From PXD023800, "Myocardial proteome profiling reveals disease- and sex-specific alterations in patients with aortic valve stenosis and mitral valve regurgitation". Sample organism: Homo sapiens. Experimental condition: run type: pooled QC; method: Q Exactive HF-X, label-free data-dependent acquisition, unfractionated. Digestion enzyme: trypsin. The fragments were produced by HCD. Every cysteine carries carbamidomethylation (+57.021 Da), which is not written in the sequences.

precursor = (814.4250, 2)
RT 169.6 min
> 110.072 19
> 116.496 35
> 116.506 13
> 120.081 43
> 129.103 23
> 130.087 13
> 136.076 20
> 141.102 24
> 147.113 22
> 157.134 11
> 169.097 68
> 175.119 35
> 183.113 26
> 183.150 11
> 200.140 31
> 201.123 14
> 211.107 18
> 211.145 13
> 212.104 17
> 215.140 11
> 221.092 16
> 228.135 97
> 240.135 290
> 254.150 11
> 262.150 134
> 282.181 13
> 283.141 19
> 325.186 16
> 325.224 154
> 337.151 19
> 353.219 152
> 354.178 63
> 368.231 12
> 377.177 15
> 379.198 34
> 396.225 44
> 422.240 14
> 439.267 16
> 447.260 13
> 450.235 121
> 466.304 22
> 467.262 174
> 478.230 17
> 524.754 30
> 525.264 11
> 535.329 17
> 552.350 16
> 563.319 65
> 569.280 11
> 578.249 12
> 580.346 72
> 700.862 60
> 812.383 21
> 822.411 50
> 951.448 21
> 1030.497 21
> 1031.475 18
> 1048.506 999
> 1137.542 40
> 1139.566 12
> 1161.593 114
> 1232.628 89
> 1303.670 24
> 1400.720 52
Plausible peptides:
- LNPAAIPEGQFIDSR, 98%
Modifications: none; Calculated mass: 1626.8366 Da; Cleavages seen: 10 of 14; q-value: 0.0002; Precursor neutral mass: 1626.835 Da; Order not fixed by the main ion series: L1-N2, G9-I12
Peak annotations:
175.119  y1 +R
262.150  y2 +S
377.177  y3 +D
822.411  y7
951.448  y8 +E
1048.506  y9 +P
524.754  y9++
1161.593  y10 +I
1232.628  y11 +A
1303.670  y12 +A
1400.720  y13 +P
700.862  y13++
228.135  b2 +LN
325.186  b3 +P
396.225  b4 +A
467.262  b5 +A
580.346  b6 +I
1030.497  y9-H2O
1031.475  y9-NH3
211.107  b2-NH3
379.198  b4-NH3
450.235  b5-NH3
563.319  b6-NH3
200.140  a2
368.231  a4
439.267  a5
552.350  a6
141.102  internal PA-CO
169.097  internal PA
183.150  internal IP-CO
211.145  internal IP
212.104  internal NP
240.135  internal PAA
282.181  internal AIP
283.141  internal NPA
353.219  internal PAAI
354.178  internal NPAA
120.081  immonium F